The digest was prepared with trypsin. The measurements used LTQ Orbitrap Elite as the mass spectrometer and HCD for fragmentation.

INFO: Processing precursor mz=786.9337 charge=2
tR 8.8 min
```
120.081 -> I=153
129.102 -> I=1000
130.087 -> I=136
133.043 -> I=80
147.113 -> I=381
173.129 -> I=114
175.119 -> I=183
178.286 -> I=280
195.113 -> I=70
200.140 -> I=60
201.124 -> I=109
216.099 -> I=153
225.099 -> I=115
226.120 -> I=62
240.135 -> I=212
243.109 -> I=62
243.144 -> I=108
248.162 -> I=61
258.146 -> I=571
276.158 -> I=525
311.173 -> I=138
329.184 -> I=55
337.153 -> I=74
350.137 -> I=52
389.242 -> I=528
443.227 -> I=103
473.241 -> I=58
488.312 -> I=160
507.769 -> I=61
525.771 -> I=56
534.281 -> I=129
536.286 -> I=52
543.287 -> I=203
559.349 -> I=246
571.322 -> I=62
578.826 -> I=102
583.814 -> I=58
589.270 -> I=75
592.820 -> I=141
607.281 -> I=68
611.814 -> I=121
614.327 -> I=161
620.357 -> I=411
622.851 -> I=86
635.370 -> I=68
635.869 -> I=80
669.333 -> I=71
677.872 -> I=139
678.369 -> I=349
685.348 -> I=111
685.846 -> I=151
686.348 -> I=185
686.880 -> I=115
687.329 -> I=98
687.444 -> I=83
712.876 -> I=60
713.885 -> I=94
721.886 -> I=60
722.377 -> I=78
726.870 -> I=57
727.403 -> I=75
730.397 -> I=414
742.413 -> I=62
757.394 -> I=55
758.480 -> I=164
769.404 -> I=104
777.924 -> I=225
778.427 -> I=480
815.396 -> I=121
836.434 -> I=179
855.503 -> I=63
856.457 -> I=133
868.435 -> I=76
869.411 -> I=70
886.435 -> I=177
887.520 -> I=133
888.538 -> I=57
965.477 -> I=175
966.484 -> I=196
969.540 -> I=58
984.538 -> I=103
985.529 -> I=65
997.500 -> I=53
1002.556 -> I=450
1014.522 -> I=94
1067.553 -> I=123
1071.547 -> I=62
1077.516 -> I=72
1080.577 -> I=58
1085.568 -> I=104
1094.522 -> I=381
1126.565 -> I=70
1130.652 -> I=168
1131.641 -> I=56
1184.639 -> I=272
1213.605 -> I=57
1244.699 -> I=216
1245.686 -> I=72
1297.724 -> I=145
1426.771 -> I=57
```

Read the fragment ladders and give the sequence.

The precursor's neutral mass is 1571.853 Da, given m/z 786.9337 and charge 2+.

For the y series, read from the C-terminus and start from water plus a proton (19.018):
y1 147.113: +128.095 = K
y2 276.158: +129.045 = E
y3 389.242: +113.084 = L/I
y4 488.312: +99.070 = V
y5 559.349: +71.037 = A
y6 687.444: +128.095 = K
y7 758.480: +71.036 = A
y8 887.520: +129.040 = E
y9 1002.556: +115.036 = D
y10 1130.652: +128.096 = K
y11 1244.699: +114.047 = N
Taking the last y ion from MH+ leaves 328.16 = unidentified residues

b ions, from the N-terminus, starting at a proton (1.007):
b2 201.124: +200.117 = a gap that fits L/I + S, or T + V (order open)
b3 329.184: +128.060 = Q
b4 443.227: +114.043 = N
b5 571.322: +128.095 = K
b6 686.348: +115.026 = D
b7 815.396: +129.048 = E
b8 886.435: +71.039 = A
b9 1014.522: +128.087 = K
b10 1085.568: +71.046 = A
b11 1184.639: +99.071 = V
b12 1297.724: +113.085 = L/I
b13 1426.771: +129.047 = E
The whole peptide (MH+ - H2O) lies 128.08 above the last b ion, matching K

The steps fix (200.117 Da)QNKDEAKAVLEK, where a mass stands for residues that they leave open. Read L as L or I.

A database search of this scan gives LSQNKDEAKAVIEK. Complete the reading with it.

200.117 = LS (calculated 200.116)
The whole peptide comes to 1571.852 Da, against 1571.853 measured.

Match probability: 0.99
Fragment matches: y1 147.11, y2 276.16, y3 389.24, y4 488.31, y5 559.35, y6 687.44, y7 758.48, y8 887.52, y9 1002.56, y10 1130.65, y11 1244.70, y11^2 622.85, y12^2 686.88, y13^2 730.40, b2 201.12, b3 329.18, b4 443.23, b5 571.32, b6 686.35, b7 815.40, b8 886.44, b9 1014.52, b9^2 507.77, b10 1085.57, b10^2 543.29, b11 1184.64, b11^2 592.82, b12 1297.72, b13 1426.77, b13^2 713.89, y1-H2O 129.10, y1-NH3 130.09, y2-H2O 258.15, y9-H2O 984.54, y9-NH3 985.53, y12-H2O^2 677.87, y12-NH3^2 678.37, y13-NH3^2 721.89, b3-H2O 311.17, b6-NH3 669.33, b8-NH3 869.41, b9-NH3 997.50, b10-H2O 1067.55, b10-H2O^2 534.28, b11-H2O^2 583.81, a2 173.13, prec-NH3^2 778.43, int. AK 200.14, int. SQ 216.10, int. QN 243.11
Likely also present: SDFKEESEPGYKR (2+, m/z 786.37): y1 175.12, b3 350.14, b5 607.28, y5 620.36, y7 836.43, y8 965.48, y9 1094.52